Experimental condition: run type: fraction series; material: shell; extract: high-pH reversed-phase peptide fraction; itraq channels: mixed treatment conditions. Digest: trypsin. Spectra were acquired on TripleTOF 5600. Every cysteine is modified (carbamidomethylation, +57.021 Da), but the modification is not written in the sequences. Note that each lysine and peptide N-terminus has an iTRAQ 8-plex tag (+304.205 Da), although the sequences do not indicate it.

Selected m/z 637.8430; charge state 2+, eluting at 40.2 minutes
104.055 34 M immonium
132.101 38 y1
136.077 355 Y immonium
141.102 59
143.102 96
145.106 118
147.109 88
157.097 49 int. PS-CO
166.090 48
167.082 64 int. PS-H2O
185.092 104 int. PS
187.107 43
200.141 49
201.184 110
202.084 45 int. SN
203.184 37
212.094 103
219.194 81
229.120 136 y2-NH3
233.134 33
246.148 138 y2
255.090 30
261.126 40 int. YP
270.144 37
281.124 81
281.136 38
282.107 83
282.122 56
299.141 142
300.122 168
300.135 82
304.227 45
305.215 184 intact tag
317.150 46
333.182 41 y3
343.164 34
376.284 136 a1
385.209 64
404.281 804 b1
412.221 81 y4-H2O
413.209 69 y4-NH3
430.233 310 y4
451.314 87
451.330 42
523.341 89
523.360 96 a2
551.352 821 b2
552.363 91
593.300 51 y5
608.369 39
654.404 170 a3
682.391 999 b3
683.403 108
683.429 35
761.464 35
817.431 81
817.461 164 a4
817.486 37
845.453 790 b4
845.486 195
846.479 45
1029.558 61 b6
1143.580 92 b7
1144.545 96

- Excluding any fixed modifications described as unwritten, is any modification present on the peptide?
  Negative.

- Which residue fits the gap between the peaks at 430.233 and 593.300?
  Gap 163.067: tyrosine (Y), residue mass 163.063.

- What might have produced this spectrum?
  VFMYPSNI (confident, 99%)

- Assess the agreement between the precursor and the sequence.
  From the calculated m/z, 637.8415, an error of +2.4 ppm follows.

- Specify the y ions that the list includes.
  y1, y2, y3, y4 and y5.